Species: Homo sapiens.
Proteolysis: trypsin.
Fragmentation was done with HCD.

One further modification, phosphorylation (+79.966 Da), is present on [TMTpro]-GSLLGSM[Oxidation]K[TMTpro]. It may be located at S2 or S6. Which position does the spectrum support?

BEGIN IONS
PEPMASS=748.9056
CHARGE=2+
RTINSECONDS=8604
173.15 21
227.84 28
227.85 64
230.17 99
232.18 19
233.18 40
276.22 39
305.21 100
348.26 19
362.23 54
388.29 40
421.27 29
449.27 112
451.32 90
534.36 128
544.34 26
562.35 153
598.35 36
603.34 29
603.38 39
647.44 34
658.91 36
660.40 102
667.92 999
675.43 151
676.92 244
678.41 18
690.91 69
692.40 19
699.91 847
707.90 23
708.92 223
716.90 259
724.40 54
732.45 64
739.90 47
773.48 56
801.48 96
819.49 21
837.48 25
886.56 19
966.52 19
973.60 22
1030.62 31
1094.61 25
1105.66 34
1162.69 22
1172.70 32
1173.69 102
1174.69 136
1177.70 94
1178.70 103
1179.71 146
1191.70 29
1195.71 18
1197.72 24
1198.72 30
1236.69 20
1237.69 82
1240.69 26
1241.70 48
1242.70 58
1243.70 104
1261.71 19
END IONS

The site is S6, and the peptide is written [TMTpro]-GSLLGS[Phospho]M[Oxidation]K[TMTpro]. Checked against b(2) at 449.27, b(3) at 562.35 and b(4) at 675.43: S6 fits, no fit for S2.

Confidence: very high
Marked peaks:
mz,ion
305.21,cleaved tag
362.23,b(1)
421.27,a(2)
449.27,b(2)
451.32,y(1)
534.36,a(3)
544.34,b(3)-H2O
562.35,b(3)
598.35,y(2)
647.44,a(4)
675.43,b(4)
699.91,precursor-H3PO4^2
716.90,precursor-CH4SO^2
724.40,y(4)-H3PO4
732.45,b(5)
739.90,precursor-H2O^2
801.48,b(6)-H3PO4
837.48,y(5)-H3PO4